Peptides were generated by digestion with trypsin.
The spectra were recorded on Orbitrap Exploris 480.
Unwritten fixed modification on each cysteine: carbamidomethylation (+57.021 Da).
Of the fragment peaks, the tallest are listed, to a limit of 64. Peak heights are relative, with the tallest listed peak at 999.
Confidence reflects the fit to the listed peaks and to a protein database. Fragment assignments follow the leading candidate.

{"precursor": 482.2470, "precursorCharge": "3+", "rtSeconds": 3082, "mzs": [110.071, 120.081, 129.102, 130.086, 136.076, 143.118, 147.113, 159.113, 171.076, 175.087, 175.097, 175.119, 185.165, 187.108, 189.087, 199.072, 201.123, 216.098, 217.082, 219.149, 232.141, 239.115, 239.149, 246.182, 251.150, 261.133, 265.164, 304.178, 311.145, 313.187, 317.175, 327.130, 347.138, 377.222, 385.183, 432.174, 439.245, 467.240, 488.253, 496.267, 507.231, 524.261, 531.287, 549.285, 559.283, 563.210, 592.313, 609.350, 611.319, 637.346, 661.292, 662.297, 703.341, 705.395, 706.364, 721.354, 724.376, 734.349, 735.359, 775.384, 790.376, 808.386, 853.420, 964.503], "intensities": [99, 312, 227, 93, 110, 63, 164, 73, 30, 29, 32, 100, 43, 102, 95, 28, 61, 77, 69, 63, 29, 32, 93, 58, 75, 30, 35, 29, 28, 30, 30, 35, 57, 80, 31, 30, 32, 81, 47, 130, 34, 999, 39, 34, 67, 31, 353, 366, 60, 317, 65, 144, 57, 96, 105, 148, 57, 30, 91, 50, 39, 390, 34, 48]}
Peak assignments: 120.081: F immonium | 129.102: y1-18 | 130.086: y1-17 | 136.076: Y immonium | 147.113: y1 | 189.087: internal SE-28 | 199.072: internal SE-18 | 201.123: internal IS | 216.098: internal SQ | 217.082: internal SE | 246.182: y2 | 304.178: b2 | 347.138: internal SQM | 377.222: y3 | 432.174: internal SESQ | 439.245: a3 | 467.240: b3 | 488.253: y4-17 | 496.267: a4 | 507.231: b4-17 | 524.261: b4 | 592.313: y5 | 609.350: a5 | 637.346: b5 | 703.341: y6-18 | 706.364: b6-18 | 721.354: y6 | 724.376: b6 | 790.376: y7-18 | 808.386: y7 | 853.420: b7
Candidates:
1. RFYGISESQMVK: firm, 99%
Formula: C64H101N17O19S | Calculated monoisotopic mass: 1443.7180 Da | Precursor mass error: +0.8 ppm | Neutral mass: 1443.719 Da | Residues whose order the peaks leave open: R1-F2, S8-Q9